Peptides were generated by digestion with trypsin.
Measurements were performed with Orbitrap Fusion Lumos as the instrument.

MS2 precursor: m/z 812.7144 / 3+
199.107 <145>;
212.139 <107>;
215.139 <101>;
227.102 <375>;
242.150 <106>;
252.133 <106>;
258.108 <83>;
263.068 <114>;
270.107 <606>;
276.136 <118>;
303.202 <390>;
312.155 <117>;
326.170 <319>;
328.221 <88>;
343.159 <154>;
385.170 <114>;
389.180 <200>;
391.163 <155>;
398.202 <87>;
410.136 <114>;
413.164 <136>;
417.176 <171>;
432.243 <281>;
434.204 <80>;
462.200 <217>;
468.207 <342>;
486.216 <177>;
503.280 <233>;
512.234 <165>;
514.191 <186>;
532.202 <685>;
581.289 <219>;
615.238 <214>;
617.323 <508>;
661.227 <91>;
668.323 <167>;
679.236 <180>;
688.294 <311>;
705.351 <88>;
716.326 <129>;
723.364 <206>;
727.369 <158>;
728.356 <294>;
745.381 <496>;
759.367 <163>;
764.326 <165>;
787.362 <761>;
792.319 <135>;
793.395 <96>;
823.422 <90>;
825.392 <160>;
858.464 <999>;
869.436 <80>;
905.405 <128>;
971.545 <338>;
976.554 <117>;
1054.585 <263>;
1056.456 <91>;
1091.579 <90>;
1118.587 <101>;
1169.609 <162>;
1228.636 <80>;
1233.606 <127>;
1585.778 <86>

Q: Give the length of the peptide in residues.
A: Residues: 22.

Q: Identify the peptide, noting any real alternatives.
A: M(ox)KDAPEVPGDFDM(ox)ILQNAEGVK (high, 99%)

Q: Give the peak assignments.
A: int(PE-CO) (199.107); b2-CH4SO (212.139); int(PE) (227.102); int(LQ) (242.150); int(AEG) (258.108); int(DM(ox)) (263.068); int(PGD) (270.107); b2 (276.136); y3 (303.202); int(PEV) (326.170); b3 (391.163); b4-CH4SO (398.202); int(FDM(ox)) (410.136); int(DAPE) (413.164); int(PGDF) (417.176); y4 (432.243); a4 (434.204); b4 (462.200); y5 (503.280); int(PGDFD) (532.202); y6 (617.323); int(PGDFDM(ox)) (679.236); b6 (688.294); b7-CH4SO (723.364); y7-H2O (727.369); y7-NH3 (728.356); y7 (745.381); a7 (759.367); b7 (787.362); y15-CH4SO²⁺ (793.395); y15²⁺ (825.392); y8 (858.464); y9 (971.545); y10-CH4SO (1054.585); b10 (1056.456); y10 (1118.587); y11-CH4SO (1169.609); y11 (1233.606); y15-CH4SO (1585.778)

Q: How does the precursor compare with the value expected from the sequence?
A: The expected m/z is 812.7189, making the error -5.5 ppm.

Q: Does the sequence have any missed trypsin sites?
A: Missed sites: 1, after K2.